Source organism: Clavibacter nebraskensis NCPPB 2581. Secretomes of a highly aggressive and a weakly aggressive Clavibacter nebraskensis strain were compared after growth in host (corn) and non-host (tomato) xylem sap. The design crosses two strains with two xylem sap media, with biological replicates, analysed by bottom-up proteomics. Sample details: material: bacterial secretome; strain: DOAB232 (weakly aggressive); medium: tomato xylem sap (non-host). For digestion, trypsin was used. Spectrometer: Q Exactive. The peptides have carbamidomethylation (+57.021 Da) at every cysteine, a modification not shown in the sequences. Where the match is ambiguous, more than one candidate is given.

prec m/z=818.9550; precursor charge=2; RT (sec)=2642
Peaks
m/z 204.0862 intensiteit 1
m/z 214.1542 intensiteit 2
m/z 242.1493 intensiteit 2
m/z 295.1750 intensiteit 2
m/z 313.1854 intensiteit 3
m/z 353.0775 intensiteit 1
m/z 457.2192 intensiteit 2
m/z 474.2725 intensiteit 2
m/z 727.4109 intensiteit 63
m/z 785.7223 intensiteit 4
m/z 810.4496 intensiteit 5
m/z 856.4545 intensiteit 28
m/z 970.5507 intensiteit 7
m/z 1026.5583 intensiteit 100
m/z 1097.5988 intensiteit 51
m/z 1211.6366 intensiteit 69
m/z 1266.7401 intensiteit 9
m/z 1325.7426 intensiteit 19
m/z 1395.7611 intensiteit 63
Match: QIALNAGLEPGVVAER [99%]
Modifications: none
Theoretical neutral mass: 1635.8944 Da
Intensity explained: 90%
Bond coverage: 8 of 15
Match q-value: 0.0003
Order taken from the database: Q1-I2, G7-L8, P10-V12, V13-R16
Labelled peaks: 1026.5583 = y10, 1211.6366 = y12, 727.4109 = y7, 1395.7611 = y14, 1097.5988 = y11, 856.4545 = y8, 810.4496 = p-17(2+), 313.1854 = b3, 214.1542 = a2, 242.1493 = b2, 474.2725 = y4, 295.1750 = b3-18